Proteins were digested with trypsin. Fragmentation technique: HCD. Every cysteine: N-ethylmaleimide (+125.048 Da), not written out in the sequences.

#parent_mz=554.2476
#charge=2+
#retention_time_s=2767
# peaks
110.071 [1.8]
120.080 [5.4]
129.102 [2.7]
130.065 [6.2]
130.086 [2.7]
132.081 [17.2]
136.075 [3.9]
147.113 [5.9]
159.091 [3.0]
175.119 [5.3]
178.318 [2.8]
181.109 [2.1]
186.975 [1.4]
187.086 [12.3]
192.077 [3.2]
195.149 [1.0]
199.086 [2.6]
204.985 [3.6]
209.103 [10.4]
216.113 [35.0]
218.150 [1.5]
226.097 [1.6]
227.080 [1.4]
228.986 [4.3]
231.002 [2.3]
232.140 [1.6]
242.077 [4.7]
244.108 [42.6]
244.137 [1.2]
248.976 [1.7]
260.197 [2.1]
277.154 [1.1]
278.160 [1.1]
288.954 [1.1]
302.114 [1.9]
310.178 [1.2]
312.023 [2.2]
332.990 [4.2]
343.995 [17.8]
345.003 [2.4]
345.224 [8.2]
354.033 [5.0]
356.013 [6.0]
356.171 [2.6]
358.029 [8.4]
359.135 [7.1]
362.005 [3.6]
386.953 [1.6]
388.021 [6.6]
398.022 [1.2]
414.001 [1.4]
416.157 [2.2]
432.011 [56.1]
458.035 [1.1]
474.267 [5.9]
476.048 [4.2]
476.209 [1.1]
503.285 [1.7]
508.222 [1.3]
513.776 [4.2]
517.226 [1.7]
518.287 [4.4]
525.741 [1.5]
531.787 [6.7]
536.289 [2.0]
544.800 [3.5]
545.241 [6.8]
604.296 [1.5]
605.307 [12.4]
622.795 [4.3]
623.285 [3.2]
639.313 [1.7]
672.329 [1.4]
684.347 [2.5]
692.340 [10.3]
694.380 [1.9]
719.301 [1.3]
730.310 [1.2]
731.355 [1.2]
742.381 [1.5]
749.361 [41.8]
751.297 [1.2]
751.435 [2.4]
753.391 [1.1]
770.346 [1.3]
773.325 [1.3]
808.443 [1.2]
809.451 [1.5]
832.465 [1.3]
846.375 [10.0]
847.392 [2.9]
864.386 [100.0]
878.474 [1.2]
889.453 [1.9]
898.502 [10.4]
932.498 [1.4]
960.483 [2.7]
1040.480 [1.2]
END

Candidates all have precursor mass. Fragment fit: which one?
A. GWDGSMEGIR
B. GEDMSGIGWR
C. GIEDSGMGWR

Option A, GWDGSMEGIR.

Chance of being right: 99%
Explained peaks:
imm W: 159.091
y(1): 175.119
a(2): 216.113
b(2)-H2O: 226.097
b(2): 244.108
internal WD: 302.114
y(3): 345.224
b(3): 359.135
b(4): 416.157
y(4): 474.267
y(9)-NH3²⁺: 517.226
y(9)²⁺: 525.741
parent-H2O²⁺: 545.241
y(5): 605.307
y(6): 692.340
y(7)-H2O: 731.355
y(7): 749.361
y(8)-H2O: 846.375
y(8): 864.386